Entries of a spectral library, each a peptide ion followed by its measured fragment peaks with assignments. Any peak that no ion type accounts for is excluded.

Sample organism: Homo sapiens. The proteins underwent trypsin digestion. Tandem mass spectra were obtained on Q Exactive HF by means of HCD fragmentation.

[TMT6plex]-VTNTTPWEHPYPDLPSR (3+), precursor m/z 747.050
ion 110.07: 100 <imm. H>
ion 136.08: 21 <imm. Y>
ion 158.09: 7 <y1-NH3>
ion 175.12: 22 <y1>
ion 213.09: 14 <PD internal>
ion 230.17: 97 <whole tag>
ion 233.13: 23 <PY-CO internal>
ion 235.12: 10 <HP internal>
ion 256.14: 8 <PW-CO internal>
ion 261.12: 11 <PY internal>
ion 267.11: 7 <EH internal>
ion 284.14: 14 <PW internal>
ion 301.24: 9 <a1>
ion 329.24: 14 <b1>
ion 342.18: 14 <y3-NH3>
ion 359.20: 12 <y3>
ion 413.18: 9 <PWE internal>
ion 430.29: 7 <b2>
ion 455.26: 6 <y4-NH3>
ion 472.29: 75 <y4>
ion 544.33: 14 <b3>
ion 627.37: 7 <b4-H2O>
ion 645.38: 20 <b4>
ion 684.37: 18 <y6>
ion 728.41: 19 <b5-H2O>
ion 944.48: 48 <y8>
ion 1081.54: 7 <y9>
ion 1158.60: 12 <b8>
Reliability: almost certain

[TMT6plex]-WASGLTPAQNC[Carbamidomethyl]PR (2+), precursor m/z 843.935
ion 112.09: 5 <imm. R-NH3>
ion 158.09: 5 <y1-NH3>
ion 175.12: 27 <y1>
ion 230.17: 100 <whole tag>
ion 255.15: 18 <y2-NH3>
ion 272.17: 13 <y2>
ion 297.16: 9 <PAQ internal>
ion 388.25: 18 <a1>
ion 411.20: 6 <PAQN internal>
ion 415.18: 4 <y3-NH3>
ion 416.25: 22 <b1>
ion 432.20: 4 <y3>
ion 459.29: 4 <a2>
ion 487.29: 14 <b2>
ion 546.25: 3 <y4>
ion 571.23: 4 <PAQNC[Carbamidomethyl] internal>
ion 574.32: 8 <b3>
ion 631.34: 18 <b4>
ion 716.43: 9 <a5>
ion 744.42: 16 <b5>
ion 825.37: 6 <y7-NH3>
ion 827.46: 4 <b6-H2O>
ion 943.44: 4 <y8>
ion 1113.55: 4 <y10>
ion 1114.55: 5 <y10 M+1>
ion 1200.58: 9 <y11>
ion 1271.62: 11 <y12>
ion 1272.62: 11 <y12 M+1>
Reliability: almost certain

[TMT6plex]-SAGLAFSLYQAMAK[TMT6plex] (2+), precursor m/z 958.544
ion 120.08: 25 <imm. F>
ion 136.08: 16 <imm. Y>
ion 230.17: 100 <whole tag>
ion 242.15: 5 <AGL internal>
ion 288.13: 4 <AFS-H2O internal>
ion 289.21: 15 <a1>
ion 292.13: 9 <YQ internal>
ion 306.14: 3 <AFS internal>
ion 317.20: 31 <b1>
ion 360.24: 13 <a2>
ion 363.17: 6 <YQA internal>
ion 370.23: 2 <b2-H2O>
ion 376.28: 37 <y1>
ion 388.24: 23 <b2>
ion 417.27: 5 <a3>
ion 445.26: 60 <b3>
ion 447.31: 33 <y2>
ion 530.35: 35 <a4>
ion 558.34: 62 <b4>
ion 578.35: 25 <y3>
ion 601.39: 9 <a5>
ion 629.38: 62 <b5>
ion 649.39: 25 <y4>
ion 748.46: 11 <a6>
ion 760.42: 6 <y5-NH3>
ion 776.45: 32 <b6>
ion 835.49: 8 <a7>
ion 845.47: 22 <b7-H2O>
ion 863.48: 40 <b7>
ion 940.51: 13 <y6>
ion 948.57: 6 <a8>
ion 976.57: 16 <b8>
ion 1053.60: 5 <y7>
ion 1111.63: 4 <a9>
ion 1139.63: 10 <b9>
ion 1267.69: 10 <b10>
ion 1287.70: 5 <y9>
ion 1338.73: 5 <b11>
ion 1358.73: 3 <y10>
Reliability: almost certain

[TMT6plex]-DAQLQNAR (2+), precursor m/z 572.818
ion 112.09: 15 <imm. R-NH3>
ion 158.09: 31 <y1-NH3>
ion 175.12: 50 <y1>
ion 186.09: 5 <NA internal>
ion 200.10: 7 <AQ internal>
ion 229.13: 5 <y2-NH3>
ion 230.17: 69 <whole tag>
ion 242.15: 6 <QL internal>
ion 243.11: 5 <QN internal>
ion 246.16: 6 <y2>
ion 343.17: 10 <y3-NH3>
ion 345.20: 43 <b1>
ion 388.24: 14 <a2>
ion 416.23: 28 <b2>
ion 471.23: 6 <y4-NH3>
ion 516.30: 11 <a3>
ion 544.29: 100 <b3>
ion 601.34: 6 <y5>
ion 629.38: 13 <a4>
ion 657.38: 27 <b4>
ion 785.43: 19 <b5>
ion 800.44: 75 <y7>
ion 899.48: 6 <b6>
Reliability: almost certain

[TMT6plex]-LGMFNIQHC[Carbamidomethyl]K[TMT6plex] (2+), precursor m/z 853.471
ion 110.07: 21 <imm. H>
ion 120.08: 5 <imm. F>
ion 230.17: 100 <whole tag>
ion 262.12: 4 <FN internal>
ion 266.12: 2 <QH internal>
ion 298.10: 5 <HC[Carbamidomethyl] internal>
ion 315.26: 18 <a1>
ion 343.25: 21 <b1>
ion 372.28: 2 <a2>
ion 376.28: 22 <y1>
ion 400.28: 25 <b2>
ion 426.16: 2 <QHC[Carbamidomethyl] internal>
ion 503.32: 11 <a3>
ion 531.32: 21 <b3>
ion 536.31: 36 <y2>
ion 650.39: 8 <a4>
ion 673.37: 21 <y3>
ion 678.38: 11 <b4>
ion 764.43: 6 <a5>
ion 783.41: 5 <y4-H2O>
ion 784.39: 6 <y4-NH3>
ion 792.43: 41 <b5>
ion 801.42: 8 <y4>
ion 877.52: 10 <a6>
ion 905.51: 14 <b6>
ion 914.51: 4 <y5>
ion 1005.58: 4 <a7>
ion 1028.55: 4 <y6>
ion 1033.57: 12 <b7>
ion 1170.63: 2 <b8>
ion 1175.62: 2 <y7>
ion 1363.68: 2 <y9>
ion 1364.68: 3 <y9 M+1>
Reliability: almost certain

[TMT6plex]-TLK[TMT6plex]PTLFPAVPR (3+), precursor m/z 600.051
ion 112.09: 8 <imm. R-NH3>
ion 120.08: 21 <imm. F>
ion 141.10: 9 <PA-CO internal>
ion 158.09: 11 <y1-NH3>
ion 169.10: 21 <PA internal>
ion 175.12: 22 <y1>
ion 230.17: 100 <whole tag>
ion 255.15: 48 <y2-NH3>
ion 268.17: 8 <PAV internal>
ion 272.17: 36 <y2>
ion 303.22: 14 <a1>
ion 312.19: 7 <PTL internal>
ion 331.22: 31 <b1>
ion 401.28: 32 <b3^2+>
ion 444.30: 20 <b2>
ion 459.26: 6 <PTLF internal>
ion 500.33: 31 <b5^2+>
ion 539.33: 41 <y5>
ion 556.88: 47 <b6^2+>
ion 630.41: 62 <b7^2+>
ion 677.92: 7 <y10^2+>
ion 678.94: 7 <b8^2+>
ion 686.40: 18 <y6>
ion 714.45: 8 <b9^2+>
ion 734.47: 9 <y11^2+>
ion 799.48: 8 <y7>
ion 900.53: 7 <y8>
ion 997.58: 79 <y9>
Reliability: almost certain